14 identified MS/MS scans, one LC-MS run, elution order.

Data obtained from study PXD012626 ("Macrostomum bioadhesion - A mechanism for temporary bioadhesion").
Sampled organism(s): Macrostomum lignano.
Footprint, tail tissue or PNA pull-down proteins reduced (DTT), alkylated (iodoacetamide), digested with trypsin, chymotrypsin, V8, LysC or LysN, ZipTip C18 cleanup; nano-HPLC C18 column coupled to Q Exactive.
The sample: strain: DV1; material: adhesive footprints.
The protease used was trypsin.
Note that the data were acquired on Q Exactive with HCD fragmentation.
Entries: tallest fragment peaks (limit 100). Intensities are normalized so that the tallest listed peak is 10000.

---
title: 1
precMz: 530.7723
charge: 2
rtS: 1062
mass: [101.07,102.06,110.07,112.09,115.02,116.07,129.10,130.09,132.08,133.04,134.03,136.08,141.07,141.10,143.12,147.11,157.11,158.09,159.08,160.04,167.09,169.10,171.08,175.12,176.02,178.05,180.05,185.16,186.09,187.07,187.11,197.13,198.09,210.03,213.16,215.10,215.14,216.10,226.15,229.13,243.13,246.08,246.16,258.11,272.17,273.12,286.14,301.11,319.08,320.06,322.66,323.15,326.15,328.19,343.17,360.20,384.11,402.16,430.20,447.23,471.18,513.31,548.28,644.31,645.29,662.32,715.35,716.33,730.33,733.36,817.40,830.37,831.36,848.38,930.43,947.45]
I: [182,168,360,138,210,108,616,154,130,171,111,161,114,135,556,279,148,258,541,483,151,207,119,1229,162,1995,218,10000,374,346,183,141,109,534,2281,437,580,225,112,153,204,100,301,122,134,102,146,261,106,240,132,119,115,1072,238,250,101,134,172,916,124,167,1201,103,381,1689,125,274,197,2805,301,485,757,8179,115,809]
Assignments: 175.12 y1, 246.16 y2, 360.20 y3, 447.23 y4, 548.28 y5, 662.32 y6, 733.36 y7, 848.38 y8, 947.45 y9, 213.16 b2, 328.19 b3, 157.11 y1-H2O, 158.09 y1-NH3, 229.13 y2-NH3, 343.17 y3-NH3, 430.20 y4-NH3, 644.31 y6-H2O, 645.29 y6-NH3, 322.66 y6-H2O^2+, 323.15 y6-NH3^2+, 715.35 y7-H2O, 716.33 y7-NH3, 830.37 y8-H2O, 831.36 y8-NH3, 930.43 y9-NH3, 185.16 a2, 159.08 DA-CO internal, 186.09 AN internal, 187.07 DA internal, 187.11 VD-CO internal, 198.09 NT-H2O internal, 215.10 VD internal, 216.10 NT internal, 273.12 SNA internal, 286.14 VDA internal, 301.11 DAN internal, 402.16 DANT internal, 112.09 imm. R-NH3
Peptide call: LVDANTSNAR
Match probability: 99%
Share of listed intensity explained: 79%

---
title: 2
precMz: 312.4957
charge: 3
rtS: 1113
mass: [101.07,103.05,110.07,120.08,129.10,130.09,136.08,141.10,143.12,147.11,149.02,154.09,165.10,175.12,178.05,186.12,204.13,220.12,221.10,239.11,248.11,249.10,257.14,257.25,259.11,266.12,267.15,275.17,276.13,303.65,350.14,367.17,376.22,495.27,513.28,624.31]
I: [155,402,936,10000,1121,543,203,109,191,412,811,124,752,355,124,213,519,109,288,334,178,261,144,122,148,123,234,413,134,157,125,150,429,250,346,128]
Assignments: 147.11 y1, 204.13 y2, 275.17 y3, 376.22 y4, 513.28 y5, 257.14 y5^2+, 129.10 y1-H2O, 130.09 y1-NH3, 186.12 y2-H2O, 495.27 y5-H2O, 624.31 y6-NH3, 267.15 a2, 221.10 HT-H2O internal, 239.11 HT internal, 266.12 QH internal, 276.13 FQ internal, 367.17 QHT internal, 101.07 imm. Q, 110.07 imm. H, 120.08 imm. F
Peptide call: FFQHTAGK
Match probability: 99%
Share of listed intensity explained: 80%

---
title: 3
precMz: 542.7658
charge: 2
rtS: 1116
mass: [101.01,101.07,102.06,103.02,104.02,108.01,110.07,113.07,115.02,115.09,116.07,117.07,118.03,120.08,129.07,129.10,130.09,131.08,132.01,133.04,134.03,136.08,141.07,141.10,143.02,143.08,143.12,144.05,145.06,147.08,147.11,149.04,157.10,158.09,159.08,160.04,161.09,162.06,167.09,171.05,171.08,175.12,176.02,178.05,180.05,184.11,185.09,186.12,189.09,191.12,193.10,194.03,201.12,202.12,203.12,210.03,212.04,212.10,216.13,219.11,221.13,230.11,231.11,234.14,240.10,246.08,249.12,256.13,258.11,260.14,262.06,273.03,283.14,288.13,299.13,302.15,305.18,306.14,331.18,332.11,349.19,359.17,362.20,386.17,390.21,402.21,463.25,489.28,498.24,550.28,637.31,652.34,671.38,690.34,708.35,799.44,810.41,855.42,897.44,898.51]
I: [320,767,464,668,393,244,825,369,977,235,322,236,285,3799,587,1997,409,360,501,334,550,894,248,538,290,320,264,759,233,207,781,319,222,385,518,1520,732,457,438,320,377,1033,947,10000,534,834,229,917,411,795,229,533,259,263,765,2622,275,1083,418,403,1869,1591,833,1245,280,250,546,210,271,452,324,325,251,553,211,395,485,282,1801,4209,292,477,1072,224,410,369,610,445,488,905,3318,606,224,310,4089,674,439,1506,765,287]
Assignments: 147.11 y1, 234.14 y2, 305.18 y3, 362.20 y4, 463.25 y5, 550.28 y6, 637.31 y7, 708.35 y8, 855.42 y9, 129.07 b2, 230.11 b3, 129.10 y1-H2O, 130.09 y1-NH3, 216.13 y2-H2O, 690.34 y8-H2O, 498.24 y11-H2O^2+, 212.10 b3-H2O, 359.17 b4-H2O, 101.07 a2, 202.12 a3, 288.13 GTF-H2O internal, 306.14 GTF internal, 120.08 imm. F
Peptide call: AGTFASSTGASK
Match probability: 99%
Share of listed intensity explained: 33%

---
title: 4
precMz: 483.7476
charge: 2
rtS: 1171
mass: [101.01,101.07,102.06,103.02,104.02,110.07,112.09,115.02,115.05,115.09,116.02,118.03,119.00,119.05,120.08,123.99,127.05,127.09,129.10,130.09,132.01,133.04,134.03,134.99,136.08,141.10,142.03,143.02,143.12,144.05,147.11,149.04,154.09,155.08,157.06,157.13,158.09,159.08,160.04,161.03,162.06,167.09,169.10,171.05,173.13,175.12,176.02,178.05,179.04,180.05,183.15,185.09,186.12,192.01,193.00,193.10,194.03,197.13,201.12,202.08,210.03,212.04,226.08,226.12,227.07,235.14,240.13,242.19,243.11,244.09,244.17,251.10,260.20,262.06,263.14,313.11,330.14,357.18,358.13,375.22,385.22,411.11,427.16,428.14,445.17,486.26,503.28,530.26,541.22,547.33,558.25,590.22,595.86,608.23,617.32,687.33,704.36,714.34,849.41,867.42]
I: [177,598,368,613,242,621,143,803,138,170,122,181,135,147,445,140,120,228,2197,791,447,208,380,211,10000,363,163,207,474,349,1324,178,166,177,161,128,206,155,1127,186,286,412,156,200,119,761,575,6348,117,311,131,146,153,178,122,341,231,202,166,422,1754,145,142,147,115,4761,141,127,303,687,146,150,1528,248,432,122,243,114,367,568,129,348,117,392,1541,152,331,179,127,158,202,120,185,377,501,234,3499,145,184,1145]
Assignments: 147.11 y1, 260.20 y2, 375.22 y3, 503.28 y4, 617.32 y5, 704.36 y6, 867.42 y7, 263.14 b2, 129.10 y1-H2O, 130.09 y1-NH3, 242.19 y2-H2O, 486.26 y4-NH3, 687.33 y6-NH3, 849.41 y7-H2O, 235.14 a2, 202.08 SN internal, 243.11 NQ internal, 244.09 QD internal, 251.10 YS internal, 330.14 SNQ internal, 357.18 QDI internal, 358.13 NQD internal, 445.17 SNQD internal, 101.07 imm. Q, 136.08 imm. Y
Peptide call: VYSNQDIK
Match probability: 99%
Share of listed intensity explained: 55%

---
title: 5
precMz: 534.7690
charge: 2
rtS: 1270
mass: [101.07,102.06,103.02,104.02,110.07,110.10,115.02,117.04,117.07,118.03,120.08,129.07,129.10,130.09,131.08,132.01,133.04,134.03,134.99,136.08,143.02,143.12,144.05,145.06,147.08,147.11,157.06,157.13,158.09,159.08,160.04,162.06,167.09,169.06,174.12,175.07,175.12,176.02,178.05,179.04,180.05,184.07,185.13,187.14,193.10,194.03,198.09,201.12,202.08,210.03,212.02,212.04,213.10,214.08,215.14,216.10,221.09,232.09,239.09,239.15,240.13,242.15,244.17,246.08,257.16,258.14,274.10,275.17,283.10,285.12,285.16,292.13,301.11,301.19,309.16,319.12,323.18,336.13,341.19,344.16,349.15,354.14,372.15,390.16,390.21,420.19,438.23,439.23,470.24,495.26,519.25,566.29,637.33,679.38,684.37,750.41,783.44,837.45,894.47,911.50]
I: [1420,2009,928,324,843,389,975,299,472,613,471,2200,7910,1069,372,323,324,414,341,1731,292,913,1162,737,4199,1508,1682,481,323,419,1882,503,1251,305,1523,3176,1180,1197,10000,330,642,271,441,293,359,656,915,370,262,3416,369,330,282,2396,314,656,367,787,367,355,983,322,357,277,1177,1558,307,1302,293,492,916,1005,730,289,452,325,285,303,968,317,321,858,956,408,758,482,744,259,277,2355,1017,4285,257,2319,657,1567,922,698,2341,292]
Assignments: 147.11 y1, 275.17 y2, 438.23 y3, 495.26 y4, 566.29 y5, 679.38 y6, 750.41 y7, 837.45 y8, 894.47 y9, 175.07 b2, 232.09 b3, 319.12 b4, 390.16 b5, 129.10 y1-H2O, 130.09 y1-NH3, 257.16 y2-H2O, 258.14 y2-NH3, 157.06 b2-H2O, 214.08 b3-H2O, 301.11 b4-H2O, 372.15 b5-H2O, 147.08 a2, 198.09 GSA-H2O internal, 216.10 GSA internal, 242.15 IAG internal, 292.13 AGY internal, 349.15 GYQ internal, 420.19 AGYQ internal, 101.07 imm. Q, 136.08 imm. Y
Peptide call: SSGSAIAGYQK
Match probability: 99%
Share of listed intensity explained: 48%

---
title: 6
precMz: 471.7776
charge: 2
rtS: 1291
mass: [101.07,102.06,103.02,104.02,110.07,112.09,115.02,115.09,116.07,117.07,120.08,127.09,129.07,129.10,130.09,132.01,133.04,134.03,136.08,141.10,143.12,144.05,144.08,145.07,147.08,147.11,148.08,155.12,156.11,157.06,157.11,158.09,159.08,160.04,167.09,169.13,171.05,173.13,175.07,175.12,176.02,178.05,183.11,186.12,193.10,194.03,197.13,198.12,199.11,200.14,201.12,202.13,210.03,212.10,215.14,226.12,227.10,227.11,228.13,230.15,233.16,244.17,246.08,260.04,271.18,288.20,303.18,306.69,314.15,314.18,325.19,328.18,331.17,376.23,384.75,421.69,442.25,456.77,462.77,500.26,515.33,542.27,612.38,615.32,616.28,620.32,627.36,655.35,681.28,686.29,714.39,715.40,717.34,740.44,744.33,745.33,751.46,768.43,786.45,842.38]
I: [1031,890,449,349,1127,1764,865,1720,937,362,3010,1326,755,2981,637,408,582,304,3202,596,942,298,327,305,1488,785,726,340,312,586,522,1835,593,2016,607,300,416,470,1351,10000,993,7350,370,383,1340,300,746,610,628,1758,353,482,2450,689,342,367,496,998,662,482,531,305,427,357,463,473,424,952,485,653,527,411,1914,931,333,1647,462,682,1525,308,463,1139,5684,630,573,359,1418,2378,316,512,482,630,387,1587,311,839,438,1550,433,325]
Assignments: 175.12 y1, 288.20 y2, 515.33 y4, 612.38 y5, 306.69 y5^2+, 384.75 y6^2+, 175.07 b2, 331.17 b3, 542.27 b5, 655.35 b6, 328.18 b6^2+, 768.43 b7, 157.11 y1-H2O, 158.09 y1-NH3, 271.18 y2-NH3, 751.46 y6-NH3, 376.23 y6-NH3^2+, 157.06 b2-H2O, 314.15 b3-NH3, 147.08 a2, 303.18 a3, 627.36 a6, 740.44 a7, 462.77 precursor-H2O^2+, 325.19 PNL internal, 112.09 imm. R-NH3
Peptide call: SSRPNLLR
Match probability: 99%
Share of listed intensity explained: 39%

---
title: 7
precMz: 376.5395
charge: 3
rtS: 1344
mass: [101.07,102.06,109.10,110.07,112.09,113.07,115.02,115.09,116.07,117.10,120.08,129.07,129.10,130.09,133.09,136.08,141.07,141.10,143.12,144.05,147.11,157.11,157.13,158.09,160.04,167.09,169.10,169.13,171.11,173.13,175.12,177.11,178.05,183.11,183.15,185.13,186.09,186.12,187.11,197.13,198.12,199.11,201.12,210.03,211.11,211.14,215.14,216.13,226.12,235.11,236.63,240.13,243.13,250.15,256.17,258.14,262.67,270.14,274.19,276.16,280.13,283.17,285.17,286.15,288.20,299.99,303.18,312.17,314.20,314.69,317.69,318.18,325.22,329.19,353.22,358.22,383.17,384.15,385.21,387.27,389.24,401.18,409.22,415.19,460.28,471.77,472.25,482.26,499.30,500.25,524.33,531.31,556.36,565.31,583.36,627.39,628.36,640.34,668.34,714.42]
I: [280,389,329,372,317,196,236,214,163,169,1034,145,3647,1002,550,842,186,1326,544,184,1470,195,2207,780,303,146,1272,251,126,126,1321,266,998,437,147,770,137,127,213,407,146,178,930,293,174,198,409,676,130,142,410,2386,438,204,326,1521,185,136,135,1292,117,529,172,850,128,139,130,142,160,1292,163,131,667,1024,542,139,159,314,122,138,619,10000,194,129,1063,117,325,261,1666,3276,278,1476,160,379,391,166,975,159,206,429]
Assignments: 147.11 y1, 276.16 y2, 389.24 y3, 460.28 y4, 531.31 y5, 628.36 y6, 314.69 y6^2+, 286.15 b2, 401.18 b3, 500.25 b4, 668.34 b6, 129.10 y1-H2O, 130.09 y1-NH3, 258.14 y2-H2O, 383.17 b3-H2O, 384.15 b3-NH3, 472.25 a4, 640.34 a6, 141.10 PA-CO internal, 157.13 AI-CO internal, 169.10 PA internal, 169.13 VP-CO internal, 185.13 AI internal, 197.13 VP internal, 215.14 IE-CO internal, 240.13 PAA internal, 243.13 IE internal, 256.17 AAI internal, 353.22 PAAI internal, 385.21 AAIE internal, 482.26 PAAIE internal, 102.06 imm. E, 112.09 imm. R-NH3
Peptide call: REDVPAAIEK
Match probability: 99%
Share of listed intensity explained: 65%

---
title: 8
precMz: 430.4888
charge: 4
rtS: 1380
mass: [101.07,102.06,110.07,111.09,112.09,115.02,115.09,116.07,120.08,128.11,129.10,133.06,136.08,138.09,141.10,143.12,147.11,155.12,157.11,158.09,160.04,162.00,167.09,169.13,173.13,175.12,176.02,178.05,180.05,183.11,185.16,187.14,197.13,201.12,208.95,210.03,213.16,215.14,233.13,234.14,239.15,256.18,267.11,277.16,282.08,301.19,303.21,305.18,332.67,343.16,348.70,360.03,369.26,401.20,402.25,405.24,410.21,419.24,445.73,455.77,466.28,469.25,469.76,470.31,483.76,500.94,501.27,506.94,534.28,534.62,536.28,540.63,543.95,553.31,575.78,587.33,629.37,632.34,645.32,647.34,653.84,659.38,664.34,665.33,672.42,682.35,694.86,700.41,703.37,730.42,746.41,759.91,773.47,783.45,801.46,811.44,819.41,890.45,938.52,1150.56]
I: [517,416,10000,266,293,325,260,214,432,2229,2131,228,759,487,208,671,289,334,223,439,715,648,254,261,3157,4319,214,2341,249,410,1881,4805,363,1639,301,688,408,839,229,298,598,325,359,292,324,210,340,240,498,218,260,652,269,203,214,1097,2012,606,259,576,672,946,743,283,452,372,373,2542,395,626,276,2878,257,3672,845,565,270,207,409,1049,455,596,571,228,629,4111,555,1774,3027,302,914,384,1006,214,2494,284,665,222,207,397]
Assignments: 175.12 y1, 303.21 y2, 466.28 y3, 553.31 y4, 277.16 y4^2+, 682.35 y5, 819.41 y6, 410.21 y6^2+, 890.45 y7, 445.73 y7^2+, 1150.56 y9, 575.78 y9^2+, 653.84 y10^2+, 703.37 y11^2+, 469.25 y11^3+, 759.91 y12^2+, 506.94 y12^3+, 540.63 y13^3+, 201.12 b2, 157.11 y1-H2O, 158.09 y1-NH3, 536.28 y4-NH3, 664.34 y5-H2O, 665.33 y5-NH3, 332.67 y5-H2O^2+, 401.20 y6-H2O^2+, 645.32 y10-NH3^2+, 694.86 y11-NH3^2+, 183.11 b2-H2O, 173.13 a2, 185.16 IV-CO internal, 187.14 TI-CO internal, 197.13 TI-H2O internal, 213.16 IV internal, 215.14 TI internal, 256.18 VR internal, 267.11 HE internal, 369.26 IVR internal, 470.31 TIVR internal, 102.06 imm. E, 110.07 imm. H, 112.09 imm. R-NH3, 136.08 imm. Y
Peptide call: VTIVRPYAHESYKR
Match probability: 99%
Share of listed intensity explained: 63%

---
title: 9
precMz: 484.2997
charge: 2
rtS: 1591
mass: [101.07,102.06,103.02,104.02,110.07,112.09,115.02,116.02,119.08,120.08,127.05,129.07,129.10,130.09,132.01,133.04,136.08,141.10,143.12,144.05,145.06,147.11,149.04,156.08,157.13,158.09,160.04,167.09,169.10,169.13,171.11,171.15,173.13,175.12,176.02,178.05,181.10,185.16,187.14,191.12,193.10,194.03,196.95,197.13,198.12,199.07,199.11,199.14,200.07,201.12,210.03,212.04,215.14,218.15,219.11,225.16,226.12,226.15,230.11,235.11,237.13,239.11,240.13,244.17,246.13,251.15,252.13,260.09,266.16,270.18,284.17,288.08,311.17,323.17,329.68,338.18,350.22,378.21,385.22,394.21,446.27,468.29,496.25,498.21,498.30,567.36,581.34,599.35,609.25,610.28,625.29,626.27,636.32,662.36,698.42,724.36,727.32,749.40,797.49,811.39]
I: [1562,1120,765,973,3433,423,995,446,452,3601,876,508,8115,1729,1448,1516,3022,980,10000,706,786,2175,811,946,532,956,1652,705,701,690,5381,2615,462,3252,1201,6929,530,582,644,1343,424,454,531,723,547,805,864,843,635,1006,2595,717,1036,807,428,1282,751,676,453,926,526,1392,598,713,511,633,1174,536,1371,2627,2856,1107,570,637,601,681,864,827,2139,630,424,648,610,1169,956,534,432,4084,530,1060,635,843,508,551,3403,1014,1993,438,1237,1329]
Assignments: 147.11 y1, 284.17 y2, 385.22 y3, 498.30 y4, 599.35 y5, 698.42 y6, 797.49 y7, 171.11 b2, 270.18 b3, 129.10 y1-H2O, 130.09 y1-NH3, 266.16 y2-H2O, 581.34 y5-H2O, 143.12 a2, 110.07 imm. H
Peptide call: GLVVTITHK
Match probability: 99%
Share of listed intensity explained: 37%

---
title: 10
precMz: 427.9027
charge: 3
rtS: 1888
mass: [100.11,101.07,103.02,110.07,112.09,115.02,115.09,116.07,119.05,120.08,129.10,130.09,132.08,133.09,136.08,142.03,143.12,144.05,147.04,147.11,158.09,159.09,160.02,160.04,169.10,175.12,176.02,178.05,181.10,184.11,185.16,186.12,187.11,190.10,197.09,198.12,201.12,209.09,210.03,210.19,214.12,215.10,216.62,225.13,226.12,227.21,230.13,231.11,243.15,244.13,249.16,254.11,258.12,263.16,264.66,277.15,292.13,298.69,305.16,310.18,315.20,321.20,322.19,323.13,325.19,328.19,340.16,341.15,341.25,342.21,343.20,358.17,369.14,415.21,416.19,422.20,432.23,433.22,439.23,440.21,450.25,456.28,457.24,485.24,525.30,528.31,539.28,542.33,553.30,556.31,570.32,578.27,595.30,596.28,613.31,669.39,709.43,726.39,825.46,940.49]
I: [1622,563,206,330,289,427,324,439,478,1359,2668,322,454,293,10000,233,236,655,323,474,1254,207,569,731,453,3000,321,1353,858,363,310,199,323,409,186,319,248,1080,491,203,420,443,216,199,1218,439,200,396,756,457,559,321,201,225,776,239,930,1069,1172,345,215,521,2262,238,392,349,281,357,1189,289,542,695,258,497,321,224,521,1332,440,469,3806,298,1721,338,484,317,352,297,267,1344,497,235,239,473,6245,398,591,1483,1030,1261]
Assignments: 175.12 y1, 322.19 y2, 450.25 y3, 613.31 y4, 726.39 y5, 825.46 y6, 940.49 y7, 214.12 b2, 342.21 b3, 457.24 b4, 556.31 b5, 669.39 b6, 158.09 y1-NH3, 305.16 y2-NH3, 432.23 y3-H2O, 433.22 y3-NH3, 595.30 y4-H2O, 596.28 y4-NH3, 197.09 b2-NH3, 325.19 b3-NH3, 439.23 b4-H2O, 440.21 b4-NH3, 539.28 b5-NH3, 186.12 a2, 528.31 a5, 187.11 DV-CO internal, 215.10 DV internal, 243.15 NK internal, 244.13 KD internal, 249.16 LY-CO internal, 277.15 LY internal, 292.13 YQ internal, 328.19 DVL internal, 343.20 KDV internal, 358.17 NKD internal, 456.28 KDVL internal, 101.07 imm. Q, 112.09 imm. R-NH3, 120.08 imm. F, 136.08 imm. Y
Peptide call: VNKDVLYQFR
Match probability: 99%
Share of listed intensity explained: 62%

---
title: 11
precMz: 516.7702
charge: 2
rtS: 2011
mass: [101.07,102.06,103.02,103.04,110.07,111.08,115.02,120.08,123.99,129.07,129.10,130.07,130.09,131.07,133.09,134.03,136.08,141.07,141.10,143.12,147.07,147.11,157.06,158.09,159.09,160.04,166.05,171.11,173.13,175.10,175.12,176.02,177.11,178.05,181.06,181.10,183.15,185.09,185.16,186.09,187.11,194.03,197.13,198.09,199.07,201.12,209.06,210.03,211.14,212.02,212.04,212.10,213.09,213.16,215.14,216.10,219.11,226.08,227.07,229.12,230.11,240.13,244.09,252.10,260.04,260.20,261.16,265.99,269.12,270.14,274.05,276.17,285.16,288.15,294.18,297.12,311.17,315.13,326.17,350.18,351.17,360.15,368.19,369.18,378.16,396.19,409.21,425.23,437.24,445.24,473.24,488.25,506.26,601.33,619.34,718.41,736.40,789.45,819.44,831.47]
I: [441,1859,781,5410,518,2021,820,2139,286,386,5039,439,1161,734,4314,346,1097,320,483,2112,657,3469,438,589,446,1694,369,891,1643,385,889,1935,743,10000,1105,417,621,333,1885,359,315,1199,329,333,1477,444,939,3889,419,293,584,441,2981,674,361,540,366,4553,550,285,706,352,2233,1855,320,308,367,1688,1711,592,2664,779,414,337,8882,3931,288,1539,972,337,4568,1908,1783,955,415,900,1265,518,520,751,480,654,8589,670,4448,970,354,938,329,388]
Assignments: 147.11 y1, 294.18 y2, 409.21 y3, 506.26 y4, 619.34 y5, 718.41 y6, 789.45 y7, 244.09 b2, 315.13 b3, 129.10 y1-H2O, 130.09 y1-NH3, 276.17 y2-H2O, 488.25 y4-H2O, 601.33 y5-H2O, 226.08 b2-H2O, 227.07 b2-NH3, 297.12 b3-H2O, 396.19 b4-H2O, 102.06 a1, 216.10 a2, 285.16 NAV internal, 326.17 LPD internal, 360.15 PDF internal, 473.24 LPDF internal, 120.08 imm. F
Peptide call: ENAVLPDFK
Match probability: 99%
Share of listed intensity explained: 41%

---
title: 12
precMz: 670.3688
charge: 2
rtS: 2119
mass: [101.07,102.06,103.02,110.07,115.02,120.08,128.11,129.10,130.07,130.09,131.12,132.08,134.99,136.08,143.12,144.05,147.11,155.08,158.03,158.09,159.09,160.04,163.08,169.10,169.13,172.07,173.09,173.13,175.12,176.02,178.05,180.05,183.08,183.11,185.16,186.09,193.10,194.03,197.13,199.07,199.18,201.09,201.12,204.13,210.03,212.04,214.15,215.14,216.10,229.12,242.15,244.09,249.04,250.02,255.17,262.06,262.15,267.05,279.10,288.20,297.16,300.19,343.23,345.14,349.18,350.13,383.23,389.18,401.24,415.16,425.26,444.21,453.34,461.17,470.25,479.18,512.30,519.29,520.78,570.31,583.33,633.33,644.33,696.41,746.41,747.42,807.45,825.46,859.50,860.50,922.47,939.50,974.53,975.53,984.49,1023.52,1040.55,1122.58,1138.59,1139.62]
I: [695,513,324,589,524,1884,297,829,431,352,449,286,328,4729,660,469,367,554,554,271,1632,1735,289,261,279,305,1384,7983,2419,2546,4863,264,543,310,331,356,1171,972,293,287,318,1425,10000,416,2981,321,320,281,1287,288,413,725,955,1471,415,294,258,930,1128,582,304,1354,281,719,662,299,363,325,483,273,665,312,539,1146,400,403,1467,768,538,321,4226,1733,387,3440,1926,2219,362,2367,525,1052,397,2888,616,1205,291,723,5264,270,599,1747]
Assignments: 175.12 y1, 288.20 y2, 425.26 y3, 512.30 y4, 583.33 y5, 696.41 y6, 825.46 y7, 939.50 y8, 470.25 y8^2+, 1040.55 y9, 520.78 y9^2+, 1139.62 y10, 570.31 y10^2+, 201.12 b2, 300.19 b3, 401.24 b4, 644.33 b6, 158.09 y1-NH3, 807.45 y7-H2O, 922.47 y8-NH3, 1023.52 y9-NH3, 1122.58 y10-NH3, 183.11 b2-H2O, 383.23 b4-H2O, 173.13 a2, 216.10 TN internal, 244.09 NE internal, 345.14 TNE internal, 444.21 VTNE internal, 102.06 imm. E, 110.07 imm. H
Peptide call: SLVTNEIASHLR
Match probability: 99%
Share of listed intensity explained: 48%

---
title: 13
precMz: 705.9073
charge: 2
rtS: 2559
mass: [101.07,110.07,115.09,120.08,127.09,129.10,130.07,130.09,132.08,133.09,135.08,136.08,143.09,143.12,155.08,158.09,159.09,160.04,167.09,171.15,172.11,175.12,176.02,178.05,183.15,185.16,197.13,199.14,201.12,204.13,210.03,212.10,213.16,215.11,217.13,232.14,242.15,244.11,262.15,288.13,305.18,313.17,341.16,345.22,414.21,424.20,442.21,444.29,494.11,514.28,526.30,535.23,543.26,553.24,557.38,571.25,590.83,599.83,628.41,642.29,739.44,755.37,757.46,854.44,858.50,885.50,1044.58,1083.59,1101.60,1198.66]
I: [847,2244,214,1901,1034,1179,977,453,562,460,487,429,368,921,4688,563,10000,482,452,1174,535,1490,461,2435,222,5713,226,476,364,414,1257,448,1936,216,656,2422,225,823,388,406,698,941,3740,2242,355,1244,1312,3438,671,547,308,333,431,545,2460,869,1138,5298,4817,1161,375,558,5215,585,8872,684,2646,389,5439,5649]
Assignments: 175.12 y1, 232.14 y2, 345.22 y3, 444.29 y4, 557.38 y5, 628.41 y6, 757.46 y7, 858.50 y8, 1044.58 y9, 1101.60 y10, 1198.66 y11, 599.83 y11^2+, 213.16 b2, 854.44 b8, 158.09 y1-NH3, 215.11 y2-NH3, 739.44 y7-H2O, 514.28 y9-NH3^2+, 1083.59 y10-H2O, 590.83 y11-H2O^2+, 185.16 a2, 127.09 PG-CO internal, 155.08 PG internal, 197.13 VP internal, 244.11 GW internal, 288.13 WT internal, 341.16 PGW internal, 442.21 PGWT internal, 571.25 PGWTE internal, 642.29 PGWTEA internal, 159.09 imm. W
Peptide call: LVPGWTEAIVIGR
Match probability: 99%
Share of listed intensity explained: 76%

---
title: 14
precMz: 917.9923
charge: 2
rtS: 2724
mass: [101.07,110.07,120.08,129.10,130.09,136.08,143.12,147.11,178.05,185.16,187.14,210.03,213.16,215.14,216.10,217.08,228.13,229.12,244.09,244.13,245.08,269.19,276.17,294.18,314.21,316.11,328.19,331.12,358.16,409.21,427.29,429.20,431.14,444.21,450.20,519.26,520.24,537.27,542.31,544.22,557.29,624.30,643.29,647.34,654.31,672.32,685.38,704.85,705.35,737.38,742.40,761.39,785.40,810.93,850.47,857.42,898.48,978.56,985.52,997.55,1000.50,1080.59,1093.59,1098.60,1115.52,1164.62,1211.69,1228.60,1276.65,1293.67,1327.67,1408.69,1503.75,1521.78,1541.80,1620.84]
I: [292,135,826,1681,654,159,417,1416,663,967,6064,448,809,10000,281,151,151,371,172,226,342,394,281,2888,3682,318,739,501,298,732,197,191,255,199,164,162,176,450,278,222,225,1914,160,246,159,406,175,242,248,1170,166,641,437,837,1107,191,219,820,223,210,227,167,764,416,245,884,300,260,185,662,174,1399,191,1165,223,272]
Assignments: 147.11 y1, 294.18 y2, 409.21 y3, 537.27 y4, 624.30 y5, 737.38 y6, 850.47 y7, 978.56 y8, 1093.59 y9, 1164.62 y10, 1293.67 y11, 647.34 y11^2+, 1408.69 y12, 704.85 y12^2+, 1521.78 y13, 761.39 y13^2+, 1620.84 y14, 810.93 y14^2+, 215.14 b2, 314.21 b3, 427.29 b4, 542.31 b5, 742.40 b7, 857.42 b8, 985.52 b9, 1098.60 b10, 1211.69 b11, 1541.80 b14, 129.10 y1-H2O, 130.09 y1-NH3, 276.17 y2-H2O, 519.26 y4-H2O, 520.24 y4-NH3, 1080.59 b10-H2O, 187.14 a2, 185.16 LV-CO internal, 213.16 LV internal, 216.10 SQ internal, 217.08 DE-CO internal, 229.12 LD internal, 244.09 QD internal, 244.13 DK internal, 245.08 DE internal, 316.11 DEA internal, 328.19 VLD internal, 331.12 SQD internal, 358.16 LDE internal, 429.20 LDEA internal, 431.14 DEAD internal, 444.21 EADK internal, 101.07 imm. Q, 120.08 imm. F, 705.35 y12^2+ 13C
Peptide call: TLVLDEADKLLSQDFK
Match probability: 99%
Share of listed intensity explained: 89%